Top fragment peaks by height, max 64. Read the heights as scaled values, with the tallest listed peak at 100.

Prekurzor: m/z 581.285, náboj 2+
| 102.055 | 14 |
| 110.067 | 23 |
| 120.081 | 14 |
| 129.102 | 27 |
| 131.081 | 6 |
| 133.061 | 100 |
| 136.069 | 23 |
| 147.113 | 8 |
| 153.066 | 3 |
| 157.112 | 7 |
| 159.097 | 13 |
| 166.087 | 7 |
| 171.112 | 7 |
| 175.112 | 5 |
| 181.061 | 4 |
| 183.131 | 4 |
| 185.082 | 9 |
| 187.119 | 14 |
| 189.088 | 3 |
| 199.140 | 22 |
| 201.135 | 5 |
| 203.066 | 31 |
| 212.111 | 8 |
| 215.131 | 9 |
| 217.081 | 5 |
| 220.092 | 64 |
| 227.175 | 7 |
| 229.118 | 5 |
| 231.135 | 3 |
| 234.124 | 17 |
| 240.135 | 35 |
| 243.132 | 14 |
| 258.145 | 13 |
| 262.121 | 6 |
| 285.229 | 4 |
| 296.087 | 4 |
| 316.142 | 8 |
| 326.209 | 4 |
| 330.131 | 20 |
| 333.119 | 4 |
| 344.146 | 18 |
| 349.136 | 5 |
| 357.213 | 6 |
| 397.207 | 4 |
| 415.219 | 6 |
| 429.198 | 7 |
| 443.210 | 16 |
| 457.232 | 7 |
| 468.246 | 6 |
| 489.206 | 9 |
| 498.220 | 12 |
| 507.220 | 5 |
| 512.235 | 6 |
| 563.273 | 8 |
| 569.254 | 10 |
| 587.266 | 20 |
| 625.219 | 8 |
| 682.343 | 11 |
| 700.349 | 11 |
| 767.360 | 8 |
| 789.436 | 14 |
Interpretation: ASVVDDIIESN
Assignment confidence: 0.99
Theoretical neutral mass: 1160.5561 Da | Matched intensity: 55% | Measured neutral mass: 1160.555 Da | Specificity: one end was not made by the enzyme | Residues the ladder does not order: A1-V3
Assigned peaks:
E immonium	102.055
a2+	131.081
y1+	133.061
internal-ES-CO	189.088
y2-NH3+	203.066
internal-ES	217.081
y2+	220.092
internal-II	227.175
internal-DI	229.118
b3-H2O+	240.135
internal-IE	243.132
b3+	258.145
internal-VDD	330.131
internal-DDI	344.146
y3+	349.136
b4+	357.213
internal-VVDD	429.198
internal-VDDI	443.210
internal-DDII	457.232
b6-H2O+	569.254
b6+	587.266
b7-H2O+	682.343
b7+	700.349

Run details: The proteins had been digested by trypsin.